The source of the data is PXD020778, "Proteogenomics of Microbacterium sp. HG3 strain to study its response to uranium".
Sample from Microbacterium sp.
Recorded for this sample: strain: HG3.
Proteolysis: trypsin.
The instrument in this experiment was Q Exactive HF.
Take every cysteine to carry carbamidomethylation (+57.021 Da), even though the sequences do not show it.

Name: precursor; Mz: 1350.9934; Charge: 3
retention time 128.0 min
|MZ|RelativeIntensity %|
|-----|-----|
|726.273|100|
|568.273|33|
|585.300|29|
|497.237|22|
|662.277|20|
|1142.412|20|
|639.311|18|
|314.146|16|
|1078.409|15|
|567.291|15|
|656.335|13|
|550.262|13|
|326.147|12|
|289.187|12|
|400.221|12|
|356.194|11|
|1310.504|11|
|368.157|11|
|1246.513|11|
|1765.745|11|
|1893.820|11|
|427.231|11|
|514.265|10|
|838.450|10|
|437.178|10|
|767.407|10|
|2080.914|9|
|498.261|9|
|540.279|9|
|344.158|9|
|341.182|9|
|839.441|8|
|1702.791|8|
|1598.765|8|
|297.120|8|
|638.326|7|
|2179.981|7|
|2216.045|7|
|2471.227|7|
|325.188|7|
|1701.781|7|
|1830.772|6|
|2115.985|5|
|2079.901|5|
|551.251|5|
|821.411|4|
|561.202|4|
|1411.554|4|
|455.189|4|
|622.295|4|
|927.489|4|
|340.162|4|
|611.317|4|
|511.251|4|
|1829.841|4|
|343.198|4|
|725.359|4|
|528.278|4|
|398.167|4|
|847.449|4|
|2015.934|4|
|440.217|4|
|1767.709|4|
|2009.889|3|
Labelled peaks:
726.273 y7
1142.412 y11
1310.504 y13
1411.554 y14
1765.745 y17
1893.820 y18
2079.901 y20
400.221 b4
514.265 b5
585.300 b6
656.335 b7
927.489 b10
662.277 y7-64
1078.409 y11-64
1246.513 y13-64
1829.841 y18-64
497.237 b5-17
567.291 b6-18
568.273 b6-17
638.326 b7-18
639.311 b7-17
725.359 b8-18
838.450 b9-18
314.146 QNA internal
341.182 DKP internal
343.198 AASI internal
344.158 NAAS internal
356.194 LQN internal
427.231 ALQN internal
2080.914 y20 M+1
Call: SALQNAASIAALFLTTEAVVADKPEKTPAPM[Oxidation]GDPSGGM[Oxidation]DF [90%]
Modifications: oxidation on M31 and oxidation on M38 | Elemental formula: C176H280N44O61S2 | Calculated mass: 4049.9602 Da | Error: -0.5 ppm | Share of listed intensity explained: 67% | Backbone bonds with an ion: 12 of 39 | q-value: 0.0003 | Stretches of unproven order: S1-Q4, S8-A10, A11-V20, A21-D22, P24-K26, P28-A29, P30-D33, P34-F40